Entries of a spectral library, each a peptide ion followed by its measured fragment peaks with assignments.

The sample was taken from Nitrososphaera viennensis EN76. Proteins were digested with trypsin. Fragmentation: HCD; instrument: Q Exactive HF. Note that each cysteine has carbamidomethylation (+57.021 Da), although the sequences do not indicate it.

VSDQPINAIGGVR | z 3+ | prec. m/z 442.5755
157.133 | 41; 158.092 | 98 y1-17;
159.112 | 72 a2; 175.118 | 158 y1;
183.148 | 163 internal PI-28; 186.087 | 46 internal NA;
187.107 | 131 b2; 203.065 | 33 internal SD;
211.143 | 42 internal PI; 229.092 | 29;
244.092 | 62 internal DQ; 251.160 | 30 y5^2+;
257.160 | 31 y2-17; 302.133 | 32 b3;
306.670 | 174; 319.160 | 84;
320.667 | 36; 325.186 | 98 internal PIN;
331.123 | 78 internal SDQ; 331.207 | 62 y3;
343.179 | 42; 371.202 | 74 y4-17;
388.229 | 999 y4; 396.222 | 61 internal PINA;
430.191 | 204 b4; 448.767 | 33 y9^2+;
464.285 | 47; 501.312 | 295 y5;
513.265 | 46; 527.244 | 107 b5;
572.349 | 179 y6; 640.326 | 52 b6;
669.365 | 37 y7-17; 686.392 | 496 y7;
697.359 | 34; 726.335 | 30;
754.370 | 75 b7; 808.384 | 31 b8-17;
825.407 | 85 b8; 896.527 | 80 y9
Conf.: 0.99

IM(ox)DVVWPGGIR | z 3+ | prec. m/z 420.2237
130.065 | 98; 132.080 | 62;
136.075 | 103; 155.081 | 31 internal PG;
158.092 | 30 y1-17; 159.091 | 999 imm W;
169.075 | 34; 170.059 | 84;
175.086 | 43; 175.118 | 139 y1;
180.101 | 79; 187.086 | 219;
212.102 | 52 internal PGG; 227.101 | 36;
250.152 | 493 y5^2+; 261.126 | 135 b2;
263.069 | 85 internal M(ox)D; 297.191 | 47;
325.186 | 31 internal PGGI; 334.142 | 27;
345.223 | 69 y3; 362.136 | 152 internal M(ox)DV;
376.152 | 219 b3; 380.143 | 66;
385.218 | 38 y4-17; 402.244 | 450 y4;
410.711 | 84; 447.226 | 150 a4;
461.205 | 80 internal M(ox)DVV; 465.234 | 28;
475.220 | 261 b4; 482.270 | 62 y5-17;
482.306 | 90; 499.296 | 876 y5;
506.307 | 32; 507.310 | 50;
546.293 | 49 a5; 574.288 | 84 b5;
636.350 | 29; 685.374 | 34 y6
Conf.: 0.99

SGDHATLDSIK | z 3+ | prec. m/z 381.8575
129.102 | 554 y1-18; 130.086 | 681 y1-17;
145.060 | 175 b2; 147.112 | 999 y1;
156.076 | 76; 173.128 | 192;
175.119 | 82; 185.079 | 83;
209.103 | 127 internal HA; 229.118 | 82 internal LD;
253.093 | 189 internal DH; 260.196 | 244 y2;
262.116 | 97; 276.113 | 146 b6-18^2+;
292.102 | 209; 298.139 | 159 internal LDS-18;
310.114 | 308 internal GDH; 316.150 | 103 internal LDS;
318.658 | 148; 327.663 | 167;
347.228 | 524 y3; 369.149 | 157 a4;
397.144 | 188 b4; 440.187 | 72 a5;
442.743 | 256 y8^2+; 450.172 | 77 b5-18;
462.254 | 755 y4; 468.182 | 243 b5;
482.197 | 70; 500.258 | 164 y9^2+;
519.764 | 219 y10-18^2+; 528.768 | 564 y10^2+;
551.216 | 230 b6-18; 569.229 | 387 b6;
575.337 | 257 y5; 676.384 | 285 y6;
710.310 | 129; 747.421 | 310 y7;
780.332 | 79; 797.337 | 188 b8
Conf.: 0.99

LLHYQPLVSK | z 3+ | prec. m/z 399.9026
129.102 | 371 y1-18; 130.086 | 242 y1-17;
136.075 | 533 imm Y; 147.112 | 452 y1;
166.060 | 129; 175.118 | 128;
183.149 | 273 internal PL-28; 199.180 | 183 a2;
211.143 | 323 internal PL; 216.134 | 200 y2-18;
234.123 | 104; 234.144 | 999 y2;
251.102 | 417; 251.149 | 424 internal LH;
272.178 | 412 y5^2+; 272.664 | 470;
297.654 | 109; 301.128 | 162 internal HY;
310.212 | 124 internal PLV; 314.183 | 166;
328.180 | 168 b5^2+; 333.212 | 800 y3;
354.196 | 300; 364.233 | 437 b3;
376.707 | 159 b6^2+; 393.222 | 185;
414.212 | 124 internal LHY; 429.187 | 129 internal HYQ;
431.239 | 151; 446.296 | 235 y4;
486.267 | 159 y8^2+; 504.255 | 116;
521.281 | 315; 542.270 | 134 internal LHYQ;
542.808 | 159 y9^2+; 543.349 | 540 y5;
544.322 | 104; 573.332 | 119;
655.354 | 514 b5; 834.471 | 160 y7
Conf.: 0.99

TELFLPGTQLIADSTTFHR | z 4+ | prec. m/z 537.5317
120.080 | 496 imm F; 138.091 | 225;
140.070 | 174; 155.081 | 123 internal PG;
157.133 | 135 internal IA-28; 175.118 | 359 y1;
185.091 | 138; 185.128 | 116 internal IA;
199.180 | 172; 203.102 | 766 a2;
230.113 | 111 internal TQ; 231.097 | 999 b2;
233.164 | 419 internal LF-28; 238.118 | 127;
261.158 | 418 internal LF; 312.177 | 150 y2;
344.179 | 409 b3; 366.176 | 129 y6-17^2+;
374.689 | 118 y6^2+; 384.186 | 159 internal PGTQ;
432.203 | 181 y7^2+; 459.247 | 191 y3;
467.721 | 338 y8^2+; 479.258 | 153;
491.248 | 224 b4; 497.269 | 152 internal PGTQL;
509.261 | 109; 509.596 | 142;
524.262 | 203 y9^2+; 529.266 | 153;
560.291 | 309 y4; 604.331 | 177 b5;
661.338 | 172 y5; 748.373 | 376 y6;
754.880 | 113; 763.388 | 275 y14-18^2+;
772.392 | 213 y14^2+; 863.397 | 427 y7;
934.435 | 772 y8; 1047.520 | 277 y9
Conf.: 0.99